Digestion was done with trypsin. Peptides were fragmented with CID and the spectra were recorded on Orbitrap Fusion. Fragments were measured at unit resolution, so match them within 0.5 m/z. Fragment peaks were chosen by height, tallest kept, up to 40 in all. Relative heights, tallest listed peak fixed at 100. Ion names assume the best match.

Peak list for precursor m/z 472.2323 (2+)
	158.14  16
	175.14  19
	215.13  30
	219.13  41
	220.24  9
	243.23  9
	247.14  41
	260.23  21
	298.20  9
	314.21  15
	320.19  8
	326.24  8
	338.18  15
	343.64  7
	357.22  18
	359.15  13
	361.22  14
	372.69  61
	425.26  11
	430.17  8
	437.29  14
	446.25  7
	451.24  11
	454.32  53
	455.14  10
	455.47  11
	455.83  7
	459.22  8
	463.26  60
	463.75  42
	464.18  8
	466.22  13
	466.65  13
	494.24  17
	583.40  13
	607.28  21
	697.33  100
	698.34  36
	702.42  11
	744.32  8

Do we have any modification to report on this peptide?
No reportable modification.

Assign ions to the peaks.
697.33 y6; 463.26 p-H2O^2; 247.14 b2; 219.13 a2; 698.34 y6 isotope; 175.14 y1; 158.14 y1-NH3; 338.18 y2; 361.22 b3; 583.40 y5; 425.26 y3; 320.19 y2-H2O

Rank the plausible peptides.
FVNGTSYR (prob. 99%)

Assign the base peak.
Peak m/z 697.33 -> y6: the last 6 residues (NGTSYR), charge 1+.